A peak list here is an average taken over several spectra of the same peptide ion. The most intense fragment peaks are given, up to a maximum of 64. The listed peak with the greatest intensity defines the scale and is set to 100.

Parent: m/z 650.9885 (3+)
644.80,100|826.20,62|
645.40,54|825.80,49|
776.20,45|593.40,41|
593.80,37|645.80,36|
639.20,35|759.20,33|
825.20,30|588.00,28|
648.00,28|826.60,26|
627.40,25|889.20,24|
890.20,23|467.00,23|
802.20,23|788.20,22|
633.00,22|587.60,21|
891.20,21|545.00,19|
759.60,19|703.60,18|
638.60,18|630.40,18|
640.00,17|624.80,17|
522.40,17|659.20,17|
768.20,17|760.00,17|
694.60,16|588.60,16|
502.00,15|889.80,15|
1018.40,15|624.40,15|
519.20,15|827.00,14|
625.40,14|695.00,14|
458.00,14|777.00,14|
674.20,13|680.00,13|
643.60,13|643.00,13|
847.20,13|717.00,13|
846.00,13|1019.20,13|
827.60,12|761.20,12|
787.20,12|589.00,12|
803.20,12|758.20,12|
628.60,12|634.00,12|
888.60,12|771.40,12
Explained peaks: 519.20 is y4; 776.20 is y6; 889.20 is y7; 1018.40 is y8; 639.20 is y10^2; 703.60 is y11^2; 768.20 is y12^2; 826.20 is y13^2; 889.80 is y14^2; 593.40 is y14^3; 545.00 is b5; 802.20 is b7; 467.00 is b8^2; 758.20 is y6-18; 759.20 is y6-17 or y12-18^2; 644.80 is parent-18^3; 803.20 is b7+i
Candidate: ATKDEEKMEIQEMQLK
Confidence: very high, 99%
Modified residues: none; Formula: C81H139N21O30S2; Calculated monoisotopic mass: 1949.9438 Da; Explained intensity: 36%; Bonds covered: 10 of 15

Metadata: Sampled organism(s): Danio rerio. The peptide ions were fragmented by CID. Expect fragment mass errors of up to 0.5 m/z.